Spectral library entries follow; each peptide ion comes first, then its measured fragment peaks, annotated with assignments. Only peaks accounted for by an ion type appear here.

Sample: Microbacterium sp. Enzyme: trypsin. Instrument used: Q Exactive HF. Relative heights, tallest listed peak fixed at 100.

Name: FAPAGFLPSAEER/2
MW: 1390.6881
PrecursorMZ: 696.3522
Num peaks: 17
120.081 32 Imm-F
175.120 20 y1
191.118 14 a2
219.113 8 b2
226.118 28 int PAG
276.135 3 int AGF
304.162 13 y2
373.187 40 int PAGF
444.226 3 b5
494.256 3 y9-H2O^2
591.286 4 b6
688.326 100 y6
801.410 36 y7
948.476 14 y8
1005.502 45 y9
1076.541 34 y10
1173.594 18 y11
Estimated probability: 99%